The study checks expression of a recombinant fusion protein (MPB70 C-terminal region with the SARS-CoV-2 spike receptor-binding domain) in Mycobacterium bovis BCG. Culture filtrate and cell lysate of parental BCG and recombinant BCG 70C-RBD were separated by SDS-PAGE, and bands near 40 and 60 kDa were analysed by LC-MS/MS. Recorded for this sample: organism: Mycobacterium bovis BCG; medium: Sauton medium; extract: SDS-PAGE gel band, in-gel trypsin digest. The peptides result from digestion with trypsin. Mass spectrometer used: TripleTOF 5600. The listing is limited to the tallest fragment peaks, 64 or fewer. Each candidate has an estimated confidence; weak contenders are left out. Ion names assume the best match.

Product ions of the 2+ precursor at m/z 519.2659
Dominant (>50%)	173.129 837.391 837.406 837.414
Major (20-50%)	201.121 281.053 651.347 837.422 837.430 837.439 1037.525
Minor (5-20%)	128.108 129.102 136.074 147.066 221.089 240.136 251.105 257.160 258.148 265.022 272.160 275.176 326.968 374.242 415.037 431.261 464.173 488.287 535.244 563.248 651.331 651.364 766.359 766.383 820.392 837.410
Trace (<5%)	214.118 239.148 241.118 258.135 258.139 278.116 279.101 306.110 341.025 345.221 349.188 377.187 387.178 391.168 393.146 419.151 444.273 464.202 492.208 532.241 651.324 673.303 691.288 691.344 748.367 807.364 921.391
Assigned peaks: y2 +QK at 275.176, y3 +V at 374.242, y4 +G at 431.261, y5 +G at 488.287, y6 +Y at 651.347, y7 +D at 766.383, y8 +A at 837.410, b2 +SI at 201.121, b3 +A at 272.160, b4 +D at 387.178, y1-H2O at 129.102, y2-H2O at 257.160, y2-NH3 at 258.148, y7-H2O at 748.367, y8-NH3 at 820.392, b5-H2O at 532.241, a2 at 173.129, precursor at 1037.525, int. GGV at 214.118, int. YGG at 278.116, int. YGGV at 377.187, int. DYGG at 393.146, immonium Y at 136.074
Putative IDs:
- SIADYGGVQK | 0.99
Modified residues: none; Chemical formula: C45H72N12O16; Theoretical neutral mass: 1036.5189 Da; Precursor error: -1.6 ppm; Explained intensity: 39%; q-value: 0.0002